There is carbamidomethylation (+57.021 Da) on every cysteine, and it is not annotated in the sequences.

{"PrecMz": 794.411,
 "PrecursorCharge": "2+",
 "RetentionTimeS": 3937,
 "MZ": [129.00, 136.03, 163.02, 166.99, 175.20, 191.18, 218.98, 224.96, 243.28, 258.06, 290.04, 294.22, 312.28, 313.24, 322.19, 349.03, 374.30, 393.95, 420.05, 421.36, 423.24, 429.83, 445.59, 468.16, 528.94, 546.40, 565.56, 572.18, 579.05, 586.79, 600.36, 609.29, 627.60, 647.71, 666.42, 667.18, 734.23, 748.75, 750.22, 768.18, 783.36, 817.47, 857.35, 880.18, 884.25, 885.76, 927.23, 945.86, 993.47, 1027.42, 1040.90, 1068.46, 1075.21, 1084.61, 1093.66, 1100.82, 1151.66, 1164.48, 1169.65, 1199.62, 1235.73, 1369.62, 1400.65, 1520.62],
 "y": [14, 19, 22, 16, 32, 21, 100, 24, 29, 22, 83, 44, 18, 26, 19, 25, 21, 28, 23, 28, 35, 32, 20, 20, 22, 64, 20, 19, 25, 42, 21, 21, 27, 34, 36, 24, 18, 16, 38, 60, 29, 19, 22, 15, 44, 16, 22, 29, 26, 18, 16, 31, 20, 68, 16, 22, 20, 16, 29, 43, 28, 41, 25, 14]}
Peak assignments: y1 (175.20), y5 (609.29), y7 (783.36), y8 (884.25), y10 (1084.61), y11 (1199.62), y11++ (600.36), y13 (1369.62), b2 (218.98), b3 (290.04), a2 (191.18)
Candidate: AFAVDSLTSSHPLSR [99%]
Modifications: none
Chemical formula: C69H110N20O23
Calculated mass: 1586.8053 Da
Matched intensity: 27%
Backbone bonds with an ion: 8 of 14
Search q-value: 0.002
From protein: Aminopeptidase N (anpepa, A0A8N7TCP8)
Precursor neutral mass: 1586.807 Da

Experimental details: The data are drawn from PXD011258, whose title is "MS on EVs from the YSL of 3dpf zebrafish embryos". The sample material stems from Danio rerio. Protein digestion was performed with trypsin. The peptide ions were fragmented by HCD; the mass spectrometer was LTQ Orbitrap. Fragment masses are of low resolution, good to about 0.5 m/z.